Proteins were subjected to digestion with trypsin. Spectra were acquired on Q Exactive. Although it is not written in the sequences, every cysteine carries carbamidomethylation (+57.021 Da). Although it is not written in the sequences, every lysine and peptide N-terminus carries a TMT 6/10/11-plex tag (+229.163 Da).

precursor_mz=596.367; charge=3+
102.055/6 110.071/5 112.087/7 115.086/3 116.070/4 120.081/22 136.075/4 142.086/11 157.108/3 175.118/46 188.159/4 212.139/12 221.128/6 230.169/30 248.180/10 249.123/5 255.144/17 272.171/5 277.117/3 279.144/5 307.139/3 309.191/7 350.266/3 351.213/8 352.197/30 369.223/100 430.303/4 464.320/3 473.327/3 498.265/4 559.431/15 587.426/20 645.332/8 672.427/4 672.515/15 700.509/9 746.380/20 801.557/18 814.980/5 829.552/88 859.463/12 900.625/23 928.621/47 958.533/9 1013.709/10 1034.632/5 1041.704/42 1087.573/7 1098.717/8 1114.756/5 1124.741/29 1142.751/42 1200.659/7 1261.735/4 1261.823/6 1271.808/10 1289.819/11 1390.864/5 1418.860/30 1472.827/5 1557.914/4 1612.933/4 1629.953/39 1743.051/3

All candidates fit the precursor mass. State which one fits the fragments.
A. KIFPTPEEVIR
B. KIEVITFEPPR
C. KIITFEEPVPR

Answer: B

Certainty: 99%
Peak labels: 102.055 (immonium E), 112.087 (immonium R-NH3), 120.081 (immonium F), 157.108 (y1-H2O), 175.118 (y1), 221.128 (int. TF-CO), 230.169 (cleaved tag), 249.123 (int. TF), 255.144 (y2-NH3), 272.171 (y2), 277.117 (int. FE), 351.213 (y3-H2O), 352.197 (y3-NH3), 369.223 (y3), 498.265 (y4), 559.431 (a1), 587.426 (b1), 645.332 (y5), 672.515 (a2), 700.509 (b2), 746.380 (y6), 801.557 (a3), 829.552 (b3), 859.463 (y7), 900.625 (a4), 928.621 (b4), 958.533 (y8), 1013.709 (a5), 1041.704 (b5), 1087.573 (y9), 1114.756 (a6), 1124.741 (b6-H2O), 1142.751 (b6), 1200.659 (y10), 1261.823 (a7), 1271.808 (b7-H2O), 1289.819 (b7), 1390.864 (a8), 1418.860 (b8)